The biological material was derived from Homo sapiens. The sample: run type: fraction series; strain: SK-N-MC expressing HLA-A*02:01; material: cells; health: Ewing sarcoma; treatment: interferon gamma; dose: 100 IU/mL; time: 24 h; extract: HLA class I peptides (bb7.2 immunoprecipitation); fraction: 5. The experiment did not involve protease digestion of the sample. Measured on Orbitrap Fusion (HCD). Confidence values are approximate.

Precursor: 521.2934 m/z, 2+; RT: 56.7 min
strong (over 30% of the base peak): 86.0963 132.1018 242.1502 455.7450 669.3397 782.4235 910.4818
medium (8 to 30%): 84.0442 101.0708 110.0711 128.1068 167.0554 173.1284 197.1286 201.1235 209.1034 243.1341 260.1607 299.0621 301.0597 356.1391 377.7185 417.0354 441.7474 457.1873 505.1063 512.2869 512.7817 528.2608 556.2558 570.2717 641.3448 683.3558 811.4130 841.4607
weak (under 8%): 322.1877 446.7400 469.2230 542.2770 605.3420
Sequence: VTM[Oxidation]AHIIQI
Conf.: 99%
Next best: nothing close
From protein: E3 ubiquitin-protein ligase UBR2 (UBR2, Q8IWV8); Organism: Homo sapiens
Peak assignments: {"84.04": "immonium Q-NH3", "86.10": "immonium L/I", "101.07": "immonium Q", "110.07": "immonium H", "132.10": "y1", "173.13": "a2", "201.12": "b2", "209.10": "int(AH)", "242.15": "y2-H2O", "243.13": "y2-NH3", "260.16": "y2", "322.19": "int(AHI)", "356.14": "int(M[Oxidation]AH)", "446.74": "b8-H2O 2+", "455.75": "b8 2+", "457.19": "int(TM[Oxidation]AH)", "469.22": "int(M[Oxidation]AHI)", "512.29": "p-H2O 2+", "512.78": "p-NH3 2+", "528.26": "a5", "556.26": "b5", "605.34": "b6-CH4SO", "641.34": "a6", "669.34": "b6", "782.42": "b7", "841.46": "y7", "910.48": "b8"}